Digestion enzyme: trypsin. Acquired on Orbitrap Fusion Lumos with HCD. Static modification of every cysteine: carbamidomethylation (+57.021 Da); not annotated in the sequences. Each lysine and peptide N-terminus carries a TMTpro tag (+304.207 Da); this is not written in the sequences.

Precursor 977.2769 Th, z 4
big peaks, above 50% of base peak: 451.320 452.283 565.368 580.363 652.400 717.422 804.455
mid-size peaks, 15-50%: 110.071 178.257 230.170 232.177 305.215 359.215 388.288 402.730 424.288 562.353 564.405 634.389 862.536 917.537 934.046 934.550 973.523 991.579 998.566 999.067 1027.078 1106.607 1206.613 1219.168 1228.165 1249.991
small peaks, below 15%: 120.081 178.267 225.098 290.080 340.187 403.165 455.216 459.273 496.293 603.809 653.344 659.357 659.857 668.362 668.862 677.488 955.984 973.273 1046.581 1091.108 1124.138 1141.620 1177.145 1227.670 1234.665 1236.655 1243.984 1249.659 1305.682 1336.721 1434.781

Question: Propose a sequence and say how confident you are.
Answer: FISPLEDQTVKEGQTATFVCELSHEK, very strong, 99%

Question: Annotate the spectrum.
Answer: {"110.071": "imm. H", "120.081": "imm. F", "225.098": "SH internal", "290.080": "CE internal", "305.215": "tag ion", "340.187": "PLE internal", "359.215": "y3++", "402.730": "y4++", "403.165": "CEL internal", "424.288": "a1", "451.320": "y1", "452.283": "b1", "455.216": "PLED internal", "459.273": "y5++", "562.353": "y2-H2O", "565.368": "b2", "580.363": "y2", "603.809": "y7++", "634.389": "b3-H2O", "652.400": "b3", "653.344": "y8++", "717.422": "y3", "804.455": "y4", "862.536": "b5", "917.537": "y5", "934.046": "b11++", "934.550": "b11++ isotope", "955.984": "y14++", "991.579": "b6", "998.566": "b12++", "999.067": "b12++ isotope", "1027.078": "b13++", "1046.581": "y6", "1091.108": "b14++", "1106.607": "b7", "1141.620": "b15++", "1177.145": "b16++", "1206.613": "y7", "1219.168": "b17-NH3++", "1227.670": "b17++", "1228.165": "b17++ isotope", "1234.665": "b8", "1236.655": "y16++", "1305.682": "y8", "1336.721": "y18++", "1434.781": "b10"}

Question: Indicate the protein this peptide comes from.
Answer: Titin (Ttn, A2ASS6), residues 13365 to 13390.

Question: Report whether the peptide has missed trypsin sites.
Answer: 1, on the C-terminal side of K11.